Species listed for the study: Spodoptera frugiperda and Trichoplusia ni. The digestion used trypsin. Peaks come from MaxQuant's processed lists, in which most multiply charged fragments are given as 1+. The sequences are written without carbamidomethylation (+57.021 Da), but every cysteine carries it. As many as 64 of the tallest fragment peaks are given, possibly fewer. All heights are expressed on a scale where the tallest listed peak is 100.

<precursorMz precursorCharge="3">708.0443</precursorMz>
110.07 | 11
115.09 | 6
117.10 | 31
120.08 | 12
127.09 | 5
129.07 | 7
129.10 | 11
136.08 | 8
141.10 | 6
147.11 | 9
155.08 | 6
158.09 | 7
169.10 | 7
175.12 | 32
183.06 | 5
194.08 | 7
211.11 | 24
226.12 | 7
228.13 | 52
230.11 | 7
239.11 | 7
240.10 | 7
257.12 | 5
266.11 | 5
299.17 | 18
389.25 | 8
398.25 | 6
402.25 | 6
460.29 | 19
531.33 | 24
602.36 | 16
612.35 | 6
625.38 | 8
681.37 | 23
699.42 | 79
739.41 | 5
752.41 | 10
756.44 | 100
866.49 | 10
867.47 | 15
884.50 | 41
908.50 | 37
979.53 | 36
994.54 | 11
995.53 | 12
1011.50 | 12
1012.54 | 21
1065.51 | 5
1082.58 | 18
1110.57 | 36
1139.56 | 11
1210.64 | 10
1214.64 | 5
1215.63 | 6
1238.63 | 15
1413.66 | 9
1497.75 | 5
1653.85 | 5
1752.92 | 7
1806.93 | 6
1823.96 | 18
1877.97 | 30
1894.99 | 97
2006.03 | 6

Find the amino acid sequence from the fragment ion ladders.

A neutral mass of 2121.111 Da follows from the precursor at m/z 708.0443 with charge 3+.

y series, read from the C-terminus, beginning at water plus a proton (19.018):
y1 175.12: +156.10 = R
y3 389.25: +214.13 = maybe L/I + T; order not shown
y4 460.29: +71.04 = A
y5 531.33: +71.04 = A
y6 602.36: +71.03 = A
y7 699.42: +97.06 = P
y8 756.44: +57.02 = G
y9 884.50: +128.06 = Q
y? 1214.64: +330.14 = residues left unassigned
y? 1497.75: +283.11 = residues left unassigned
y? 1653.85: +156.10 = R
y? 1752.92: +99.07 = V
y? 1823.96: +71.04 = A
y? 1894.99: +71.03 = A
Mass difference, last y ion to MH+: 227.13 = maybe A + R, or L/I + N, or Q + V; order not shown

The b series is read from the N-terminus and starts from a proton (1.007):
b2 228.13: +227.12 = maybe A + R, or L/I + N, or Q + V; order not shown
b3 299.17: +71.04 = A
b? 625.38: +326.21 = residues left unassigned
b? 908.50: +283.12 = maybe P + W; order not shown
b? 979.53: +71.03 = A
b? 1110.57: +131.04 = M
b? 1238.63: +128.06 = Q

Partial sequence: <227.12>AAVR<283.12>AMQQGPAAA<214.13>R.

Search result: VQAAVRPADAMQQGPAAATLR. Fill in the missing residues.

VQ accounts for the 227.12 gap (calc. 227.127).
PAD accounts for the 283.12 gap (calc. 283.117).
TL accounts for the 214.13 gap (calc. 214.132).
The whole peptide comes to 2121.111 Da, against 2121.111 measured.

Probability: 99%
Interpreted peaks: 127.09 (internal GP-CO); 141.10 (internal PA-CO); 155.08 (internal GP); 158.09 (y1-NH3); 169.10 (internal PA); 175.12 (y1); 211.11 (b2-NH3); 226.12 (internal GPA); 228.13 (b2); 257.12 (internal QQ); 299.17 (b3); 389.25 (y3); 398.25 (internal AAVR); 460.29 (y4); 531.33 (y5); 602.36 (y6); 625.38 (b6); 699.42 (y7); 739.41 (y8-NH3); 756.44 (y8); 866.49 (y9-H2O); 884.50 (y9); 908.50 (b9); 979.53 (b10); 994.54 (y10-H2O); 995.53 (y10-NH3); 1082.58 (a11); 1110.57 (b11); 1210.64 (a12); 1214.64 (y12); 1215.63 (y12 isotope); 1238.63 (b12); 1497.75 (y15); 1653.85 (y16); 1752.92 (y17); 1806.93 (y18-NH3); 1823.96 (y18); 1877.97 (y19-NH3); 1894.99 (y19); 2006.03 (y20-NH3)